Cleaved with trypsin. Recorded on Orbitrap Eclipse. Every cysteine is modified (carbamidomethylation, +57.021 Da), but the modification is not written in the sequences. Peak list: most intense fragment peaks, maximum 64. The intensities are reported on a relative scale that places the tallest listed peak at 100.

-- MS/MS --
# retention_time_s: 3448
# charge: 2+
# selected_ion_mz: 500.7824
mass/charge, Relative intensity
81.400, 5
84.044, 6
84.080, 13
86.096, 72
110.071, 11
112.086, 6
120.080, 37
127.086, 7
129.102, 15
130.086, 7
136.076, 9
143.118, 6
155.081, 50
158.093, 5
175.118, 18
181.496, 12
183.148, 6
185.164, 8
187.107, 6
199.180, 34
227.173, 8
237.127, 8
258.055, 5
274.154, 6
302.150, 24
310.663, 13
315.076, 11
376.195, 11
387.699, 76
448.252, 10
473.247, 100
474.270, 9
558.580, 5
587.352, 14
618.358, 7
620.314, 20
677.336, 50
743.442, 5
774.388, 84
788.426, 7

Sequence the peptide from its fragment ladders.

The precursor's neutral mass is 999.550 Da, given m/z 500.7824 and charge 2+.

y-ion ladder, read starting at the C-terminus, from H2O plus a proton (19.018):
y1 175.118: +156.100 = R
y(n) 376.195: +201.077 = tentatively N + S, order unknown
y(n) 473.247: +97.052 = P
y(n) 620.314: +147.067 = F
y(n) 677.336: +57.022 = G
y(n) 774.388: +97.052 = P
Final y -> MH+: 226.17 = possibly L/I + L/I

Reading, N- to C-terminus: <gap 226.17>PGFP<gap 201.077>R (unresolved stretches are given as masses).

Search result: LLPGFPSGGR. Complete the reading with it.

226.17 = LL (calculated 226.168)
201.077 = SGG (calculated 201.075)
Total: 999.550 Da calculated, 999.550 Da from the precursor.

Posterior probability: 99%
Ion assignments: {"175.118": "y1", "376.195": "y4", "473.247": "y5", "237.127": "y5(2+)", "620.314": "y6", "310.663": "y6(2+)", "677.336": "y7", "774.388": "y8", "387.699": "y8(2+)", "227.173": "b2", "158.093": "y1-NH3", "302.150": "y6-NH3(2+)", "199.180": "a2", "127.086": "PG-CO internal", "155.081": "PG internal", "86.096": "imm L/I", "112.086": "imm R-NH3", "120.080": "imm F"}